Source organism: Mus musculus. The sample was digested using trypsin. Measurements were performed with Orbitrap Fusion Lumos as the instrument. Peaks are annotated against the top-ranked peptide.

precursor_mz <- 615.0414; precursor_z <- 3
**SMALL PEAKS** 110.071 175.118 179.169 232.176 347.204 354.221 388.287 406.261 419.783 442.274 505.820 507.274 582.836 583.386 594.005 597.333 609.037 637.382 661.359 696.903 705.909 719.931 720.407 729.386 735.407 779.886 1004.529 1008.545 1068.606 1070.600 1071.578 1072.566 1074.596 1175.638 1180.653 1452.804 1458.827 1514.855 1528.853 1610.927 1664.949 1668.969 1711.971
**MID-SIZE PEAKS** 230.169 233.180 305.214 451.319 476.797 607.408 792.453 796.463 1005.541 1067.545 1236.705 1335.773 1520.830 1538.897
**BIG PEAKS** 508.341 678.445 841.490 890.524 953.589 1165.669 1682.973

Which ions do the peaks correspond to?
- tag ion, 305.214
- b1, 406.261
- b2++, 419.783
- y1, 451.319
- y2, 508.341
- y3, 607.408
- parent-H2O+++, 609.037
- y4, 678.445
- b8++, 696.903
- y6, 890.524
- b3, 953.589
- b5, 1165.669
- b6, 1236.705
- b7, 1335.773

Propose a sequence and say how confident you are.
[+304.2071]-TK[+304.2071]DPDAVGK[+304.2071]
Assignment confidence: high
Could also be: nothing close

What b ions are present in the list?
b1, b2, b3, b5, b6, b7 and b8.

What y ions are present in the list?
y1, y2, y3, y4 and y6.